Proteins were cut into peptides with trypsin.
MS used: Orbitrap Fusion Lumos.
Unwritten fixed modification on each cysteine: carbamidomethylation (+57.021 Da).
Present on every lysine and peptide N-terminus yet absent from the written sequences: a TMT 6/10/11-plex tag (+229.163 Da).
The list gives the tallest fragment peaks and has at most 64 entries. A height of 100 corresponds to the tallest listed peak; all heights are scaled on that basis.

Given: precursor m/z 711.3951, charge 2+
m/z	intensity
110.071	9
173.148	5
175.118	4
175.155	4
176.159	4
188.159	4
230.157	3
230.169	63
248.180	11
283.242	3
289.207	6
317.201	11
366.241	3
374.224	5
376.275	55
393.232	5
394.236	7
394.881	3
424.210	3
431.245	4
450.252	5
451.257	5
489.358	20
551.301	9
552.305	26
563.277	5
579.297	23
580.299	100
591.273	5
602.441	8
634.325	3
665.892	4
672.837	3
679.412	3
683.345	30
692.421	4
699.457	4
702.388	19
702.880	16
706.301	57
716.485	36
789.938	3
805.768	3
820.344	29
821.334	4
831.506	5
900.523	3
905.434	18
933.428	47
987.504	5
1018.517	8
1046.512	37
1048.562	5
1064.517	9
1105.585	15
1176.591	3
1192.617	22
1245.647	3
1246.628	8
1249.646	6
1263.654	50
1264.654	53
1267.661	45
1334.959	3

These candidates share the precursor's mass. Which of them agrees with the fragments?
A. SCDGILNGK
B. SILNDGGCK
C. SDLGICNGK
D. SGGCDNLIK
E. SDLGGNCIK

The peptide is SGGCDNLIK (D).

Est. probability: 0.99
Assignments: {"376.275": "y1 +K", "489.358": "y2 +I", "602.441": "y3 +L", "716.485": "y4 +N", "831.506": "y5 +D", "1048.562": "y7 +GC", "1105.585": "y8 +G", "317.201": "b1 +S", "374.224": "b2 +G", "431.245": "b3 +G", "591.273": "b4 +C", "706.301": "b5 +D", "820.344": "b6 +N", "933.428": "b7 +L", "1046.512": "b8 +I", "699.457": "y4-NH3", "289.207": "a1", "563.277": "a4", "905.434": "a7", "1018.517": "a8", "702.388": "precursor-H2O^2+", "702.880": "precursor-NH3^2+", "230.169": "intact tag"}